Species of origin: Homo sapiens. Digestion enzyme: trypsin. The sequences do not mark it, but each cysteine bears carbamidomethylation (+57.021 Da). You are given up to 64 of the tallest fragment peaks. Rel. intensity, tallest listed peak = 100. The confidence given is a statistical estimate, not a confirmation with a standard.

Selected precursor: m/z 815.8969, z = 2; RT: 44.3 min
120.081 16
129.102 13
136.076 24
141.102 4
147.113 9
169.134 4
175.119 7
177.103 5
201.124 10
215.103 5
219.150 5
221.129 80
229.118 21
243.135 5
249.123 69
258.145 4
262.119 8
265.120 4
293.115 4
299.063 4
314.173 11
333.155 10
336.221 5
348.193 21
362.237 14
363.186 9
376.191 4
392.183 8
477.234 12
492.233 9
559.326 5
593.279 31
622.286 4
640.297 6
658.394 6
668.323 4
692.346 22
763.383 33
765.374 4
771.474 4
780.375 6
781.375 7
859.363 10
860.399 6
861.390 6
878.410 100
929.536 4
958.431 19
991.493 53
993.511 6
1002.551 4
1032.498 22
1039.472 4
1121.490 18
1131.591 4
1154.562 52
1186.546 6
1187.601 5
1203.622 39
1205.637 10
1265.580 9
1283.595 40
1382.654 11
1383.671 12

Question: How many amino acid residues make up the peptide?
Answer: Number of residues: 14.

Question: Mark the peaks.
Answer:
- 147.113: y1+ +K
- 363.186: y3+ +SE
- 492.233: y4+ +E
- 593.279: y5+ +T
- 692.346: y6+ +V
- 763.383: y7+ +A
- 878.410: y8+ +N[Deamidated]
- 991.493: y9+ +L
- 1154.562: y10+ +Y
- 1283.595: y11+ +E
- 1382.654: y12+ +V
- 765.374: y13++ +F
- 249.123: b2+ +TF
- 348.193: b3+ +V
- 477.234: b4+ +E
- 640.297: b5+ +Y
- 129.102: y1-H2O+
- 258.145: y2-H2O+
- 860.399: y8-H2O+
- 861.390: y8-NH3+
- 1265.580: y11-H2O+
- 622.286: b5-H2O+
- 221.129: a2+
- 201.124: internal-VT
- 229.118: internal-VE
- 265.120: internal-EY-CO
- 293.115: internal-EY
- 392.183: internal-VEY
- 120.081: Imm-F
- 136.076: Imm-Y

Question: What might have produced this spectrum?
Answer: TFVEYLN[Deamidated]AVTESEK, probability 0.99

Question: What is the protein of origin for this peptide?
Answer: Isoform 3 of Agrin (AGRN, O00468-3), residues 1877 to 1890; the same sequence is also encoded elsewhere (other genes: 1).

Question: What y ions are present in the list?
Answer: y1, y3, y4, y5, y6, y7, y8, y9, y10, y11, y12 and y13.